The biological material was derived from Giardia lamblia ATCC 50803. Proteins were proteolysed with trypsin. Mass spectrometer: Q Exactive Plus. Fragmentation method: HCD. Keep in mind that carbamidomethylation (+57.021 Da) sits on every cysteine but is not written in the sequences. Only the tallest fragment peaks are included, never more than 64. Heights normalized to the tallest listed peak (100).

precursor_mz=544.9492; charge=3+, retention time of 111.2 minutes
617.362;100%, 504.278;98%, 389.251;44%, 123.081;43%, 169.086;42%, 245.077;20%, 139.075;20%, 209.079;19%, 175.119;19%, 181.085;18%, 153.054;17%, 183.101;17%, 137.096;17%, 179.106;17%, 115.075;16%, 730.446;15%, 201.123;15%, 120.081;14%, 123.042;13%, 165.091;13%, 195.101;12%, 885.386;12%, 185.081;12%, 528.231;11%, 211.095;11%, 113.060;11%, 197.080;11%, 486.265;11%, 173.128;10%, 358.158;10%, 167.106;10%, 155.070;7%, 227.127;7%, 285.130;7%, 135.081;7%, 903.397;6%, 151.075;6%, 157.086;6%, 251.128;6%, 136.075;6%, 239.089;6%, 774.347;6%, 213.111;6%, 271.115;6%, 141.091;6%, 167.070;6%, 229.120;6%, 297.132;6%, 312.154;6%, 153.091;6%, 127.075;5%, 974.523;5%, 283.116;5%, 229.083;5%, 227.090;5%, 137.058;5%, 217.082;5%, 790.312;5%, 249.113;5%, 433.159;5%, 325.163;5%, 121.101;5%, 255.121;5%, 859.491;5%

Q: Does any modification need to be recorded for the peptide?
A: No reportable modification.

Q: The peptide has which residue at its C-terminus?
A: R, arginine.

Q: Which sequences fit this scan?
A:
  LSDTELDEILDTLR	99%

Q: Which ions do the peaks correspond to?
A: 173.128 [a_2], 175.119 [y_1], 201.123 [b_2], 217.082 [internal-DT], 229.120 [internal-LD], 245.077 [internal-DE], 358.158 [internal-ELD], 389.251 [y_3], 433.159 [internal-SDTE], 486.265 [y_4-H2O], 504.278 [y_4], 528.231 [b_5-H2O], 617.362 [y_5], 730.446 [y_6], 774.347 [b_7], 859.491 [y_7], 885.386 [b_8-H2O], 903.397 [b_8], 974.523 [y_8]

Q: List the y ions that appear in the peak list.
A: y1, y3, y4, y5, y6, y7 and y8.